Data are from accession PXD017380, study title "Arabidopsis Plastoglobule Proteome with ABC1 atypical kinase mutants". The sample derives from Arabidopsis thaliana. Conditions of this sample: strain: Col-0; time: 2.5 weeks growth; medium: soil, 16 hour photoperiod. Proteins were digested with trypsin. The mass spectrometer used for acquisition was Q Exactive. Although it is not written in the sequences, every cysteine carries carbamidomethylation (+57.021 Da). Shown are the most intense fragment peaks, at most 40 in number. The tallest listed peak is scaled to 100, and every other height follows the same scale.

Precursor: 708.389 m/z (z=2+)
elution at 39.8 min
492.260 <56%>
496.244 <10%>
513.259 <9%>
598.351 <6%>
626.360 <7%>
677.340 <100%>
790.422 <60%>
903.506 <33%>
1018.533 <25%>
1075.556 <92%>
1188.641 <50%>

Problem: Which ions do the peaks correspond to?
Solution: 492.260 y4; 677.340 y6 +GQ; 790.422 y7 +I; 903.506 y8 +L; 1018.533 y9 +D; 1075.556 y10 +G; 1188.641 y11 +L; 496.244 b5-17

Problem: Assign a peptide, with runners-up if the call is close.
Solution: LNLGDLIGQPYGR
Estimated probability: 0.99

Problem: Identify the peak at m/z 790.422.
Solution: m/z 790.422 is identified as y7, representing the last 7 residues (IGQPYGR), charge 1+.